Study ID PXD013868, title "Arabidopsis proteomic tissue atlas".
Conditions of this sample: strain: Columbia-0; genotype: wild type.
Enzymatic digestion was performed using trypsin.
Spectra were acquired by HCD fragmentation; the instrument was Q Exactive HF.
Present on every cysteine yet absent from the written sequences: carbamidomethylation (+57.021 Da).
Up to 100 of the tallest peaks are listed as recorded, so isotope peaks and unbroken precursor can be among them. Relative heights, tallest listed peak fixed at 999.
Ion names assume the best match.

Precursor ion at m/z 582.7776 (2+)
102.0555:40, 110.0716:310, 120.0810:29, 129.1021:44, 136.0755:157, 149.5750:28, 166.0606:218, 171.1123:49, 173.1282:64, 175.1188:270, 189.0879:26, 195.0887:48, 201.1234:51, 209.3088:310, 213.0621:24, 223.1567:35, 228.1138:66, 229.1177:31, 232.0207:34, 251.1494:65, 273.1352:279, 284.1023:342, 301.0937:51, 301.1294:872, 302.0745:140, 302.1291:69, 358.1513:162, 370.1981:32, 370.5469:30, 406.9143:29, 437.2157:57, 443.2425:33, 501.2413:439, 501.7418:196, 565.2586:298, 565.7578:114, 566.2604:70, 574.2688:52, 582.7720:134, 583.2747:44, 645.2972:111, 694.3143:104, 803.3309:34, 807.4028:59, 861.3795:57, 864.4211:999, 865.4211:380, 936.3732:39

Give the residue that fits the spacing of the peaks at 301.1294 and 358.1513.
The interval measures 57.0219 and matches glycine (G), residue mass 57.0215.

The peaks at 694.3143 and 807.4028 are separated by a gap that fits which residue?
The peaks are 113.0885 apart, matching leucine or isoleucine (L/I) with residue mass 113.0841.

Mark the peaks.
175.1188: y1 +R | 437.2157: y3 +FD | 694.3143: y5 +QE | 807.4028: y6 +L | 864.4211: y7 +G | 501.2413: y8^2 +H | 301.1294: b2 +YH | 358.1513: b3 +G | 273.1352: a2 | 582.7720: parent^2 | 171.1123: GL internal | 195.0887: HG internal | 102.0555: imm. E | 110.0716: imm. H | 120.0810: imm. F | 136.0755: imm. Y | 501.7418: y8^2 isotope | 583.2747: parent^2 isotope | 865.4211: y7 isotope

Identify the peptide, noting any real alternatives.
YHGLQEFDR
How sure: 99%

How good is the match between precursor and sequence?
We calculate m/z 582.7753, so the error is +4.0 ppm.

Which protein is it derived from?
1,4-alpha-glucan-branching enzyme 2-1, chloroplastic/amyloplastic (SBE2.1, O23647), residues 716 to 724 (shared; other genes: 2).

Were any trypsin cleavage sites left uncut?
Count: 0.